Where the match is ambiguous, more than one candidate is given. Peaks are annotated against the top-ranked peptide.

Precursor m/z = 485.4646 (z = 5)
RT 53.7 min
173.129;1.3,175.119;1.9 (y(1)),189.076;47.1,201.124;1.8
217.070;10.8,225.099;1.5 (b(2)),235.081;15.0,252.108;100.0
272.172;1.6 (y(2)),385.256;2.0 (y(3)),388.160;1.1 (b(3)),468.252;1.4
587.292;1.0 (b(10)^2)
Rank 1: SHYFPGSLRQPVQGSAQVVIPR - 90%
Calculated monoisotopic mass: 2422.2870 Da; Precursor mass error: -0.1 ppm; Backbone bonds with an ion: 6 of 21; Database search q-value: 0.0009; Protein match: Protein Shroom2 (Shroom2, A2ALU4); Residues: 493-514; Species: Mus musculus; Observed mass: 2422.287 Da; Stretches of unproven order: S1-H2, F4-Q10, P11-V19

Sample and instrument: organism=Mus musculus. Sample details: material: nuclear extract; extract: GFP-trap immunoprecipitate. The enzyme used for digestion was trypsin. Mass spectrometer: Q Exactive HF-X. Fragmentation method: HCD.